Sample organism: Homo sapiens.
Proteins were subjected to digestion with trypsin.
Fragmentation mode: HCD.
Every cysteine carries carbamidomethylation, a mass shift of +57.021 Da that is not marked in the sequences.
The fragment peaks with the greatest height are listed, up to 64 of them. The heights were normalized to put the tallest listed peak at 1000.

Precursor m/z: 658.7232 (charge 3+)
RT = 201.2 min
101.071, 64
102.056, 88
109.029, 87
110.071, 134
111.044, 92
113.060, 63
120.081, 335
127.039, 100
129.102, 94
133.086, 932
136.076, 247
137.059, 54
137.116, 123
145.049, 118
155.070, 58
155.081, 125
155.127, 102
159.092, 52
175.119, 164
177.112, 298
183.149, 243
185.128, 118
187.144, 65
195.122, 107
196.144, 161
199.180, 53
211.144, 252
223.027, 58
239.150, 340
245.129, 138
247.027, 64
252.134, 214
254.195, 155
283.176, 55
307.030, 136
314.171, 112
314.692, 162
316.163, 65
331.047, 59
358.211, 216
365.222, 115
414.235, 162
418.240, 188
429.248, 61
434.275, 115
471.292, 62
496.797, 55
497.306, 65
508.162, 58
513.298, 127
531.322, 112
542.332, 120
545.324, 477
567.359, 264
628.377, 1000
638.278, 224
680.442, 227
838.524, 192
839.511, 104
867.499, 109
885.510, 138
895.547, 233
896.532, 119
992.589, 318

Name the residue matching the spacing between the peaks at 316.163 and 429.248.
A gap of 113.085 fits leucine or isoleucine (L/I), residue mass 113.084.

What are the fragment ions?
102.056: immonium E, 120.081: immonium F, 175.119: y1, 252.134: internal PPG, 314.692: y6^2, 316.163: b3, 358.211: internal PFL, 418.240: y4, 429.248: b4, 471.292: internal PFLL, 496.797: y10^2, 531.322: y5, 542.332: b5, 545.324: y11^2, 628.377: y6, 838.524: y8, 867.499: b8-H2O, 885.510: b8, 895.547: y9, 992.589: y10

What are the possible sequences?
APFLLTLEPPGPLPLVSGR
Estimated confidence: 0.99
Other candidates: none